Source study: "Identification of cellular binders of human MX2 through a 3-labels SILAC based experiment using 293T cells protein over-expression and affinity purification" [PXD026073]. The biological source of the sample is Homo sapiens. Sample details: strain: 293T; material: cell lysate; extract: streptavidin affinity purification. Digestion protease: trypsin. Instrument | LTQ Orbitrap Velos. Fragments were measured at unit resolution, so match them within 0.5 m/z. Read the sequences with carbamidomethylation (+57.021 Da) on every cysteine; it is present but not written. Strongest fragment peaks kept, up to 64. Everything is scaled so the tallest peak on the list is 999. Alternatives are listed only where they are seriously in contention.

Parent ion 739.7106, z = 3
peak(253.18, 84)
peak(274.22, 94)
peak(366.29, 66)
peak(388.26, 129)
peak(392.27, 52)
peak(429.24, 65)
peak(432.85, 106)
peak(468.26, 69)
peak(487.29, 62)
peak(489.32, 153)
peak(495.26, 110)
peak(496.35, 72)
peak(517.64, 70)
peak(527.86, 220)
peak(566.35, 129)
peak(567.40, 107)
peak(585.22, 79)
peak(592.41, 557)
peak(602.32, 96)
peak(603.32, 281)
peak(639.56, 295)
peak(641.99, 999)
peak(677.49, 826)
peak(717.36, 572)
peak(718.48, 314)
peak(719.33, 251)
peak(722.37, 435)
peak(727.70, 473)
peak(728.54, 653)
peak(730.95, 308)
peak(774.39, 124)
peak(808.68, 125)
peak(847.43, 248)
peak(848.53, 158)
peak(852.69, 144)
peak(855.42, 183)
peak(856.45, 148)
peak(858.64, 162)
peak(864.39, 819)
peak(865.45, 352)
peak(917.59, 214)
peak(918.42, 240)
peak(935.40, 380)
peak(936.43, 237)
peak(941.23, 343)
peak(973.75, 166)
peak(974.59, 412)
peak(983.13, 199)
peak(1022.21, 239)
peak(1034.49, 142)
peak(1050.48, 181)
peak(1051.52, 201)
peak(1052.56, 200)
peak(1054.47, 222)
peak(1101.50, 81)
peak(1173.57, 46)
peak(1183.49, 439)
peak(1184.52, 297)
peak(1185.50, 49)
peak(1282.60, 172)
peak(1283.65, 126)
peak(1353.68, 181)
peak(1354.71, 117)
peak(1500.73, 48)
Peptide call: [+26.0157]-LLLEAMDELEVAFNNTNVR [moderate]
Neutral mass: 2216.110 Da
Annotation:
253.18  b(2)
274.22  y(2)
366.29  b(3)
388.26  y(3)
432.85  y(7)^2+
468.26  y(8)^2+
489.32  y(4)
495.26  b(4)
517.64  y(9)^2+
527.86  b(9)^2+
566.35  b(5)
585.22  y(5)-18
592.41  b(10)^2+
603.32  y(5)
641.99  b(11)^2+
677.49  b(12)^2+
717.36  y(6)
718.48  y(6) isotope
847.43  y(7)-17
848.53  y(7)-17 isotope
864.39  y(7)
865.45  y(7) isotope
918.42  y(8)-17
935.40  y(8)
936.43  y(8) isotope
983.13  y(17)^2+
1022.21  b(18)^2+
1034.49  y(9)
1054.47  b(9)
1183.49  b(10)
1184.52  b(10) isotope
1282.60  b(11)
1283.65  b(11) isotope
1353.68  b(12)
1354.71  b(12) isotope
1500.73  b(13)